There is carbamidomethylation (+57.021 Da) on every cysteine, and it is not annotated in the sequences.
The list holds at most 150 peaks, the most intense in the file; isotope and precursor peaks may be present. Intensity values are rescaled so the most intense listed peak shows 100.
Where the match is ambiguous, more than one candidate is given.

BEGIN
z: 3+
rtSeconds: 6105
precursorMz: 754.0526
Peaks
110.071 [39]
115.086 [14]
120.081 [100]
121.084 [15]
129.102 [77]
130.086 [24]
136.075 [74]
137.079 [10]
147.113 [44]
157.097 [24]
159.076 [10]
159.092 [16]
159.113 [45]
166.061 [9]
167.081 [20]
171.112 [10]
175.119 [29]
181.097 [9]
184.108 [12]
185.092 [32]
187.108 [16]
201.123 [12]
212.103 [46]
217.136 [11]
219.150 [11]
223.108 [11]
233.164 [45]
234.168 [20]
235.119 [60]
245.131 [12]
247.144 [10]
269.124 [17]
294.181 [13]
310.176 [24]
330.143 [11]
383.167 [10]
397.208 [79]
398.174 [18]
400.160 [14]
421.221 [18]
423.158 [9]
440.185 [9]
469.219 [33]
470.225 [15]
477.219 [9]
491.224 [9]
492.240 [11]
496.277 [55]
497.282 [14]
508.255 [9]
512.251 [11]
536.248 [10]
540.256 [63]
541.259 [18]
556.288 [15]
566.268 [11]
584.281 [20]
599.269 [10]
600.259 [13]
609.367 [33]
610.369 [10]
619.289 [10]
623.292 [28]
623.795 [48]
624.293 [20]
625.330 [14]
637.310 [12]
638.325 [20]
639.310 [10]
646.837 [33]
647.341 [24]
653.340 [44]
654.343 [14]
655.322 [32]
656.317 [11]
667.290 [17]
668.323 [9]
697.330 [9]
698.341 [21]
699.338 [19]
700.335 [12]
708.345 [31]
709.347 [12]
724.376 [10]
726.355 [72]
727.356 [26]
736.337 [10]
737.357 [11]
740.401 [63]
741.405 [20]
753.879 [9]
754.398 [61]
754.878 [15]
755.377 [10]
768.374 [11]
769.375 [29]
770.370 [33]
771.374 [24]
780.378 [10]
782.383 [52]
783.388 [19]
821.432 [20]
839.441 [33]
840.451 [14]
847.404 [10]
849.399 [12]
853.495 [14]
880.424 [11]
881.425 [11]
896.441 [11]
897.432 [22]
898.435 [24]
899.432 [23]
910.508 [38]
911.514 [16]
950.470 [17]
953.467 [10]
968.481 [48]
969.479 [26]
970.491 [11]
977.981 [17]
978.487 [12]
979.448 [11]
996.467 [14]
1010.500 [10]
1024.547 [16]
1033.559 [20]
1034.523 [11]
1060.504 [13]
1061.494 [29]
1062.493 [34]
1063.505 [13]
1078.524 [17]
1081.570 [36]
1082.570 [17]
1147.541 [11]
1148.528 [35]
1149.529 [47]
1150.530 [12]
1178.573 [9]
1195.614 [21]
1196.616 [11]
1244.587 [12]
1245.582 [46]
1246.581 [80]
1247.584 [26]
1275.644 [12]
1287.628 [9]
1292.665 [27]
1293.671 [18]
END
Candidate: SVPHYAAIEPNGNGLMIVSYK
Conf.: firm
Mods: none
Calculated monoisotopic mass: 2259.1358 Da
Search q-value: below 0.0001
Source protein: NudC domain-containing protein 1 (Nudcd1, Q6PIP5)
Measured neutral mass: 2259.136 Da
Order not fixed by the main ion series: S1-V2, P3-H4, G14-L15
Labelled peaks: H immonium = 110.07 | y1-H2O = 129.10 | y1-NH3 = 130.09 | Y immonium = 136.08 | Y immonium iso1 = 137.08 | y1 = 147.11 | a2 = 159.11 | b2 = 187.11 | int(PNG) = 269.12 | y2 = 310.18 | int(PNGN) = 383.17 | y3 = 397.21 | b4 = 421.22 | int(PHYA) = 469.22 | int(PHYA) iso1 = 470.23 | y4 = 496.28 | y4 iso1 = 497.28 | int(PHYAA) = 540.26 | int(PHYAA) iso1 = 541.26 | a5 = 556.29 | b5-H2O = 566.27 | b5 = 584.28 | y5 = 609.37 | y5 iso1 = 610.37 | b6-H2O = 637.31 | y12-NH3^2 = 638.33 | y12^2 = 646.84 | y12^2 iso1 = 647.34 | int(PHYAAI) = 653.34 | int(PHYAAI) iso1 = 654.34 | b6 = 655.32 | b7-H2O = 708.35 | b7-H2O iso1 = 709.35 | b7 = 726.36 | b7 iso1 = 727.36 | y6 = 740.40 | y6 iso1 = 741.41 | b8-H2O = 821.43 | b8 = 839.44 | b8 iso1 = 840.45 | y8 = 910.51 | y8 iso1 = 911.51 | b9-H2O = 950.47 | b9 = 968.48 | b9 iso1 = 969.48 | y9 = 1024.55 | y10 = 1081.57 | y10 iso1 = 1082.57 | y11 = 1195.61 | y11 iso1 = 1196.62 | y12-NH3 = 1275.64 | y12 = 1292.67 | y12 iso1 = 1293.67

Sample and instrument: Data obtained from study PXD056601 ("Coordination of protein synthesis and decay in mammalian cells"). Material from Mus musculus was analysed. Protease: trypsin. Instrument: Orbitrap Exploris 480 (fragmentation by HCD).